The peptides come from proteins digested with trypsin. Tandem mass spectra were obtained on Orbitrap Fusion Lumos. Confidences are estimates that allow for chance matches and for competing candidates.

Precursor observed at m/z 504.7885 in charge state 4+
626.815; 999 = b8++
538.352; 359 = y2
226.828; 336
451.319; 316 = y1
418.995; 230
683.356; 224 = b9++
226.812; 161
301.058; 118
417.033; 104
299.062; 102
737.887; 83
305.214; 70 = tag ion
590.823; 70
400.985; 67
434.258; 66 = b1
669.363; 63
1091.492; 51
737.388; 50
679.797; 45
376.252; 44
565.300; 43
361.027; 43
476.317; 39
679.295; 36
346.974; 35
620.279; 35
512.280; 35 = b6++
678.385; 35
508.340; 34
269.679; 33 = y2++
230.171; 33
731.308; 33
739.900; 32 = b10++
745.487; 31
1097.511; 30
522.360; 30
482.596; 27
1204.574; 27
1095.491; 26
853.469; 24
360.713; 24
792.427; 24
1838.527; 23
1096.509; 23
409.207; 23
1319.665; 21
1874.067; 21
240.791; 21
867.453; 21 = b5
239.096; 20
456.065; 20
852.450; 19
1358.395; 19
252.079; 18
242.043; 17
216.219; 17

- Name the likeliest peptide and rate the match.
  #1 [TMTpro]-EAQAYRNDLLSK[TMTpro] - 0.99

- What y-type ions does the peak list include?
  y1 and y2.